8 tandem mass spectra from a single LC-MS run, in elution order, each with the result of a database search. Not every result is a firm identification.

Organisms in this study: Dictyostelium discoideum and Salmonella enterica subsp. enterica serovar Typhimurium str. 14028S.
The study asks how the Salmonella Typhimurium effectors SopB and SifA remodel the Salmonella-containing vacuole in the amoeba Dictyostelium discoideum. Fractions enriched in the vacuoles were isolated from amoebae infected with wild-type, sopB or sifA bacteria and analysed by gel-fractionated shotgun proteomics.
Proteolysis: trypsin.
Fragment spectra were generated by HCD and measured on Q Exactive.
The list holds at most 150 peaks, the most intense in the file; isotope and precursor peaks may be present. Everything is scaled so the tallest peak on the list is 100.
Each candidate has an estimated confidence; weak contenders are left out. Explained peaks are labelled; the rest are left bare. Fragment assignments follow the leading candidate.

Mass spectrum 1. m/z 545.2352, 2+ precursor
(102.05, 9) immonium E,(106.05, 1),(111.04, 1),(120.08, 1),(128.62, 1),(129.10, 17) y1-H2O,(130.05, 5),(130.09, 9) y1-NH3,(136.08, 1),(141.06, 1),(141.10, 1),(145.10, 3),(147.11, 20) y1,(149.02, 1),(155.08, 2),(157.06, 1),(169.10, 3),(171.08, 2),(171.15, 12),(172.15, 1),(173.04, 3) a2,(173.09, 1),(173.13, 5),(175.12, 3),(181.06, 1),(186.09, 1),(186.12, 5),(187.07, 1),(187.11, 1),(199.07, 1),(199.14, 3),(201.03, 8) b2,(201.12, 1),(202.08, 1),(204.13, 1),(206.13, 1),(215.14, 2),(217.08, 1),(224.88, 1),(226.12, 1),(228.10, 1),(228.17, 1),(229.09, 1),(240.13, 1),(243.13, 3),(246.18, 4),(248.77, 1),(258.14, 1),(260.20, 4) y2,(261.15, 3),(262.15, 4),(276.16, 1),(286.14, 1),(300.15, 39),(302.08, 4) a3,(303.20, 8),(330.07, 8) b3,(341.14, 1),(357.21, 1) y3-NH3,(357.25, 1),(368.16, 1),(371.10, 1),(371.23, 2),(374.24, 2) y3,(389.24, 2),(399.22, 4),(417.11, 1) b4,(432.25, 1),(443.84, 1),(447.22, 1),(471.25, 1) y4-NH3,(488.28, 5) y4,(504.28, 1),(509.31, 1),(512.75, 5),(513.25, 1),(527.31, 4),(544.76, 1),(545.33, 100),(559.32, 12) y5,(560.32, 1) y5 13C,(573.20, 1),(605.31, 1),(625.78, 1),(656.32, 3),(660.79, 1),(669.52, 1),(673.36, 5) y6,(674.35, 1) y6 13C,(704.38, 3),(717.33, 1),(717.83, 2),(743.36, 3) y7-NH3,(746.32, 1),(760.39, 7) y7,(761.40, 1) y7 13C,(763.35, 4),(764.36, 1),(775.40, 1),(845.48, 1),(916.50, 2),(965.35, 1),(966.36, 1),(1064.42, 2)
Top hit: C(pyrocam)GESNANNLK, 75%

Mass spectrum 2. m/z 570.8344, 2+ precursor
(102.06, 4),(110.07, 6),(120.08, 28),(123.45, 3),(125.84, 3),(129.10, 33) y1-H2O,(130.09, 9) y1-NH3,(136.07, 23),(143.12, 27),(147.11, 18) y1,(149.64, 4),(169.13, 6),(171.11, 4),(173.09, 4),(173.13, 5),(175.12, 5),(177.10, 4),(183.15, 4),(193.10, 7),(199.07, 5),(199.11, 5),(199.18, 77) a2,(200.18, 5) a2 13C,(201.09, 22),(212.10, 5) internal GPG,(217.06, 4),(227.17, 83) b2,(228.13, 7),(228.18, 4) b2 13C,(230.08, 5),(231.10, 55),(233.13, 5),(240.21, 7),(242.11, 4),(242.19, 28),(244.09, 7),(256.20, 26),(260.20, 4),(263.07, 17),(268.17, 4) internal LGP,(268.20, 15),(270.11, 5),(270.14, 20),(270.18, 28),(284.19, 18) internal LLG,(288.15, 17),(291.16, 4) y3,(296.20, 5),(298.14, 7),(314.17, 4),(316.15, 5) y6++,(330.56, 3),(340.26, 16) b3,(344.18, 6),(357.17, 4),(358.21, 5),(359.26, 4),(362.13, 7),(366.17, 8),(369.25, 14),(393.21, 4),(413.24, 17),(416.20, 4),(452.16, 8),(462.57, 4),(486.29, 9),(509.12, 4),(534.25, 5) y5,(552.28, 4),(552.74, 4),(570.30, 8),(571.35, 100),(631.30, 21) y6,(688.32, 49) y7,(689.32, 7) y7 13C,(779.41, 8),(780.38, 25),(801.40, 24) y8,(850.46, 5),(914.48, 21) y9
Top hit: LLLLGPGE(cam)SGK, 75%

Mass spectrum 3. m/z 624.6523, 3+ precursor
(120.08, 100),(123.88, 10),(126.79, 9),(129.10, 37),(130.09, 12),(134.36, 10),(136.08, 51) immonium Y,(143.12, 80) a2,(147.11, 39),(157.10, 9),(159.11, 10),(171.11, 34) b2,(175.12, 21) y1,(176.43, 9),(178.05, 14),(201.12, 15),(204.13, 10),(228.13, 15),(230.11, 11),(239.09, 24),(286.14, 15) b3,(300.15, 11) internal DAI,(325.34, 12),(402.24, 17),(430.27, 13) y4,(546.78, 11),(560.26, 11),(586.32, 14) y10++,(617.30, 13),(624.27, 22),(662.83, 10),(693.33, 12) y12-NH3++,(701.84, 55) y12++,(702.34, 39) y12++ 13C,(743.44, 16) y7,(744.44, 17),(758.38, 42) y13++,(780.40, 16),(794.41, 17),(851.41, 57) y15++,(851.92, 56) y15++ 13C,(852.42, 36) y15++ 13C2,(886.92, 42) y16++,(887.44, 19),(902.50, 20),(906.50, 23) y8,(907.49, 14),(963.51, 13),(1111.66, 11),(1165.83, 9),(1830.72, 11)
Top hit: VADAIC(cam)AAH(cam)YALEAALR, 70%

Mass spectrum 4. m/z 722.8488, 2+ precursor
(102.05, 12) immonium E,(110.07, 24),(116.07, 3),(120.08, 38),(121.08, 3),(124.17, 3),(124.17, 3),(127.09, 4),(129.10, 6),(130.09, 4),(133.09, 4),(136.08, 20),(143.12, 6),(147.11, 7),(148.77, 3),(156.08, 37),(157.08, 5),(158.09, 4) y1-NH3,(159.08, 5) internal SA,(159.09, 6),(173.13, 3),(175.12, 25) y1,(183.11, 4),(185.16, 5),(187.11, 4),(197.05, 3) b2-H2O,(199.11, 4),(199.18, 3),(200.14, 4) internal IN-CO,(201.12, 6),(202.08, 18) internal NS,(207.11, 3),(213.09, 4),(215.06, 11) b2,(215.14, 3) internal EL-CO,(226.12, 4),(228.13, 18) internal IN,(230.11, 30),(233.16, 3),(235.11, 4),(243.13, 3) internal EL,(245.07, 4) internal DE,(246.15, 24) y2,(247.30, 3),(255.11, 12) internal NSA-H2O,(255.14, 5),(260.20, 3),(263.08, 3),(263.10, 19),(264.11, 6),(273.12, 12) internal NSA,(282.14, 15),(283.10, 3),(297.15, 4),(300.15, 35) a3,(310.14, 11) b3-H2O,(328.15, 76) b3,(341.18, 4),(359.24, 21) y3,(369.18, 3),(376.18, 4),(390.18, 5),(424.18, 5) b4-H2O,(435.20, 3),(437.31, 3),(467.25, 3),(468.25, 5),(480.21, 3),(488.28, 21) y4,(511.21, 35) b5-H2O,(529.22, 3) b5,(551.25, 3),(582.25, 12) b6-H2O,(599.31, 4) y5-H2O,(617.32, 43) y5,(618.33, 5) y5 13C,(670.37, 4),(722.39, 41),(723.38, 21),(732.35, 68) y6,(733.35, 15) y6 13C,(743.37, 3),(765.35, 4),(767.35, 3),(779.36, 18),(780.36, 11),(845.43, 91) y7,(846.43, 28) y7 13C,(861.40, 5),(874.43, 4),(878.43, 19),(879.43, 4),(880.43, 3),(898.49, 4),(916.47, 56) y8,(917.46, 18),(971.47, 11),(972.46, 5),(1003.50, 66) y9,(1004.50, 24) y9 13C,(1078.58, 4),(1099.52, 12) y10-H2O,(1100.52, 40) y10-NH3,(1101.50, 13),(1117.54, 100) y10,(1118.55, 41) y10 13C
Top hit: (fo)-DAINSALDEELAR, 75%

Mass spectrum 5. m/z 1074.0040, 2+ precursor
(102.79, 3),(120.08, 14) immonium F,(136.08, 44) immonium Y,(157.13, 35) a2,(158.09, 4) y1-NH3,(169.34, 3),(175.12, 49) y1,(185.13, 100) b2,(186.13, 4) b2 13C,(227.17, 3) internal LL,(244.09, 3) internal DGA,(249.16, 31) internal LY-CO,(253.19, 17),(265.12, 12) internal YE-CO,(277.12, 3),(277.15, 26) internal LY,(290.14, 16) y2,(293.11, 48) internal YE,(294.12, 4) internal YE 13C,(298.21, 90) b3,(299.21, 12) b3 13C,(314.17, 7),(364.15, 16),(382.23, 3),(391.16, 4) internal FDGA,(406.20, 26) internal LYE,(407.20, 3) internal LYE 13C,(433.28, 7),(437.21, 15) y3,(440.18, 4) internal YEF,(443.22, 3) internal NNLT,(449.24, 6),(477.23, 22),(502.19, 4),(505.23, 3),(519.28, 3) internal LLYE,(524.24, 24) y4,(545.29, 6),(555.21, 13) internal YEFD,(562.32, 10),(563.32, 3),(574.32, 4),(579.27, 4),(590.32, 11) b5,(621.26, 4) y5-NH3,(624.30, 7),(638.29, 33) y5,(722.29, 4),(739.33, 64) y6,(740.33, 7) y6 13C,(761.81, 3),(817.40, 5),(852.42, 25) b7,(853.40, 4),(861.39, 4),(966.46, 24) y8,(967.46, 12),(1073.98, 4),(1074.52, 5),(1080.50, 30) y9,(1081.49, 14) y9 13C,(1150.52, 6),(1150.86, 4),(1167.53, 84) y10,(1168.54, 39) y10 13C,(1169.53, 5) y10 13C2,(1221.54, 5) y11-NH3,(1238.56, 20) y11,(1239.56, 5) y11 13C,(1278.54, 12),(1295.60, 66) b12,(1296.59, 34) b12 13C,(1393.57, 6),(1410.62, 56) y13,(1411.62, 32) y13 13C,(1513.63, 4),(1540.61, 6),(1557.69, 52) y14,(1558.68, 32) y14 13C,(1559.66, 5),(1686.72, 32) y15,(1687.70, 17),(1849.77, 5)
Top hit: ALLYEFDGASNNLTNSFDR, 99%
Mods: none | Protein match: Eukaryotic translation initiation factor 3 subunit H (eif3H, Q54UD0) | Location: 193-211 | Organism: Dictyostelium discoideum

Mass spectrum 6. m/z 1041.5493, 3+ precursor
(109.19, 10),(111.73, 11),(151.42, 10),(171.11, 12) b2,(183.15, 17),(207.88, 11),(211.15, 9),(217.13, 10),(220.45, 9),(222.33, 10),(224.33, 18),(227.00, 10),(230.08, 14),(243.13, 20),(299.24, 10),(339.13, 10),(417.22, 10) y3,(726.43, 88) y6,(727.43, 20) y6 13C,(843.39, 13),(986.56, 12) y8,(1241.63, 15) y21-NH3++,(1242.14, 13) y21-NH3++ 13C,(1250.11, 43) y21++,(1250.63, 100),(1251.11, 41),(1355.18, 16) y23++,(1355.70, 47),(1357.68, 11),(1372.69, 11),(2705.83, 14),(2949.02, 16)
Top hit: GLIEPIPSSVNDDKWLNEQFIPLVQNR via the M+1 peak, 60%

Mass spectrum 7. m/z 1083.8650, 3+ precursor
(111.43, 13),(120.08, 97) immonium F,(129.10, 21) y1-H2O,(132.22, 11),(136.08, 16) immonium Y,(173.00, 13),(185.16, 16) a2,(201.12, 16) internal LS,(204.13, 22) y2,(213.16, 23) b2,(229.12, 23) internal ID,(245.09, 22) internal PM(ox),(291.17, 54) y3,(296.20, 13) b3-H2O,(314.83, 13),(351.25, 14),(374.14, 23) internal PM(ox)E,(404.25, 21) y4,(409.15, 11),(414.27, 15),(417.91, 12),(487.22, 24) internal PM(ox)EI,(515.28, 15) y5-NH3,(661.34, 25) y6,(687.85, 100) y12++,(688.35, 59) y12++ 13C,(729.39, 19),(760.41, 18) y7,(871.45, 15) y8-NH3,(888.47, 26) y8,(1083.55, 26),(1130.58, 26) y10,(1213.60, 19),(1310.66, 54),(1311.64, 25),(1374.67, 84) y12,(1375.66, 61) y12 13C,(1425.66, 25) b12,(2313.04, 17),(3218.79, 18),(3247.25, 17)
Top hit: VLTYFQDNDTIDLSTFPM(ox)EIQVEQLSGK via the M+2 peak, 90%
Mods: oxidation on M18 | Protein match: Sucraseferredoxin-like family protein (DDB_G0270420, Q55BP2) | Location: 190-217 | Organism: Dictyostelium discoideum

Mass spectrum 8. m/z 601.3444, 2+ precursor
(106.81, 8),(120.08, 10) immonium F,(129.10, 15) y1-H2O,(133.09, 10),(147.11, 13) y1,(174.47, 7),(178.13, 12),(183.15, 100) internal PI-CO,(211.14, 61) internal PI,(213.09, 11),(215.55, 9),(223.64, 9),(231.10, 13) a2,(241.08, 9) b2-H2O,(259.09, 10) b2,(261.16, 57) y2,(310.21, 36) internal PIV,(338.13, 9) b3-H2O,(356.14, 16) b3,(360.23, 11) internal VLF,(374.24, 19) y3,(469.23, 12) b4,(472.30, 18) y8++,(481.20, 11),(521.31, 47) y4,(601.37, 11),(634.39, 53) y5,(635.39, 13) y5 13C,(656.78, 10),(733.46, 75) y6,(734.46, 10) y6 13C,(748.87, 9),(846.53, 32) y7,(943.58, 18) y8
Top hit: (fo)-ETPIVLFLNK, 85%
Mods: formylation on the N-terminus | Protein match: Guanine nucleotide-binding protein alpha-4 subunit (gpaD, P34042) | Location: 257-266 | Organism: Dictyostelium discoideum